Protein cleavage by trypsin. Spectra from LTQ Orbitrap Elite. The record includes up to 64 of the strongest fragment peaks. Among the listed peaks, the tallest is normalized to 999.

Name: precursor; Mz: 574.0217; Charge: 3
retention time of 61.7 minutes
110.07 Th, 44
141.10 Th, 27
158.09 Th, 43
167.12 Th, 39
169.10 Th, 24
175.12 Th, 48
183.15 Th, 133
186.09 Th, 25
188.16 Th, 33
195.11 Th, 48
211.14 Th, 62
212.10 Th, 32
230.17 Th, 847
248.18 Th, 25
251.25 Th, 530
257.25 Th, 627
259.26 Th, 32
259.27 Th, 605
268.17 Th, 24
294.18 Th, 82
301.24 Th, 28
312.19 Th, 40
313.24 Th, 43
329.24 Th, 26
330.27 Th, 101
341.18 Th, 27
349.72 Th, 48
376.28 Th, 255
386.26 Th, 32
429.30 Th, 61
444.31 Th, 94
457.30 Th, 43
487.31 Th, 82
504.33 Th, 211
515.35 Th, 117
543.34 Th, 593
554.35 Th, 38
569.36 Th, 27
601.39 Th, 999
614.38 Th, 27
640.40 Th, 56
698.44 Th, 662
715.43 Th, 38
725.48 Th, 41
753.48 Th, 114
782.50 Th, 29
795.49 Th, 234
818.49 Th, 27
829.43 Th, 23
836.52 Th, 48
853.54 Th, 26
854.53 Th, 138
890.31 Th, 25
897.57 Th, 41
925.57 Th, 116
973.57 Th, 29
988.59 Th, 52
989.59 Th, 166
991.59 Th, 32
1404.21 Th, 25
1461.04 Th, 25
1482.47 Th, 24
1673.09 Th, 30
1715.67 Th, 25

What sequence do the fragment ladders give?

The neutral mass of the precursor (m/z 574.0217, 3+) is 1719.043 Da.

y series from the C-terminal end, starting value H2O + H+ (19.018):
y1 376.28: +357.26 = K(+229.16)
y2 504.33: +128.05 = Q
y3 601.39: +97.06 = P
y4 698.44: +97.05 = P
y5 795.49: +97.05 = P
Going from the last y ion to the whole peptide (MH+): 924.56 = a gap of unknown composition

The b ladder begins at 1.007 (a proton) and is read from the N-terminus:
b2 186.09: +185.08 = perhaps A + N, or G + Q (order unknown)
b3 543.34: +357.25 = K(+229.16)
b4 640.40: +97.06 = P
b5 753.48: +113.08 = L/I
b6 854.53: +101.05 = T
b7 925.57: +71.04 = A

From these steps alone: {185.08}K(tmt)PLTAPPPQK(tmt). Mass does not tell L from I, so L stands for either.

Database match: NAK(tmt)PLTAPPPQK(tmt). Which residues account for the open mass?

NA accounts for the 185.08 gap (calc. 185.080).
Whole peptide: calculated 1719.045 Da, measured 1719.043.

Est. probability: 0.99
Peak assignments: {"141.10": "AP-CO internal", "158.09": "a(2)+", "167.12": "PP-CO internal", "169.10": "AP internal", "183.15": "PL-CO internal", "186.09": "b(2)+", "195.11": "PP internal", "211.14": "PL internal", "230.17": "whole tag", "312.19": "b(4)-NH3++", "349.72": "y(4)++", "376.28": "y(1)+", "429.30": "AK(tmt) internal", "487.31": "y(2)-NH3+", "504.33": "y(2)+", "515.35": "a(3)+", "543.34": "b(3)+", "601.39": "y(3)+", "640.40": "b(4)+", "698.44": "y(4)+", "725.48": "a(5)+", "753.48": "b(5)+", "795.49": "y(5)+", "836.52": "b(6)-H2O+", "854.53": "b(6)+", "897.57": "a(7)+", "925.57": "b(7)+"}